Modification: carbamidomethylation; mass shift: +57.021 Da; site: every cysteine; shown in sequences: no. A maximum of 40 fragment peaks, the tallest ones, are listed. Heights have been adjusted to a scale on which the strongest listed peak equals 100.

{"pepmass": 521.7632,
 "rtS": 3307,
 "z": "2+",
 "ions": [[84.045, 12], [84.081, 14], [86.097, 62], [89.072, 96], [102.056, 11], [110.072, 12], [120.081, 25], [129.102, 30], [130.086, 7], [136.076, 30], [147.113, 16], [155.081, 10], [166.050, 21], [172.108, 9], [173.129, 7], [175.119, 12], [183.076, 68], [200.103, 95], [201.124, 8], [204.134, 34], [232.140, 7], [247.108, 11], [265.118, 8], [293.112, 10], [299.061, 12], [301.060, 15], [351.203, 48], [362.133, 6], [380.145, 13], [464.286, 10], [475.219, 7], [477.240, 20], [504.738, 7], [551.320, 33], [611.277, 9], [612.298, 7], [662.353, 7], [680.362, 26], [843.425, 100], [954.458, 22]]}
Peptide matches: {"AQYESLFGK": "near certain"}
Elemental formula: C48H71N11O15
Backbone bonds with an ion: 7 of 8
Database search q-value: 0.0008
Residues whose order the peaks leave open: A1-Q2
Matched peaks: {"147.113": "y1", "204.134": "y2", "351.203": "y3", "464.286": "y4", "551.320": "y5", "680.362": "y6", "843.425": "y7", "200.103": "b2", "129.102": "y1-H2O", "130.086": "y1-NH3", "662.353": "y6-H2O", "954.458": "y8-NH3", "477.240": "y8-H2O++", "183.076": "b2-NH3", "172.108": "a2", "173.129": "int SL-CO", "201.124": "int SL", "265.118": "int YE-CO", "293.112": "int YE", "362.133": "int YES-H2O", "380.145": "int YES", "84.045": "imm. E-H2O", "84.081": "imm. K-NH3", "86.097": "imm. L/I", "102.056": "imm. E", "120.081": "imm. F", "136.076": "imm. Y"}

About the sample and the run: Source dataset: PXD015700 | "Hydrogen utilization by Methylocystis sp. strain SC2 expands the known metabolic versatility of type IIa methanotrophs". organism=Methylocystis hydrogenophila. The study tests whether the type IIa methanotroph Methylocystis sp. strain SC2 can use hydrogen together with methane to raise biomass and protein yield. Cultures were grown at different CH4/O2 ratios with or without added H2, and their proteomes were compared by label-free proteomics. Sample details: strain: SC2; material: cells. Protein cleavage by trypsin. The peptides were measured on Q Exactive.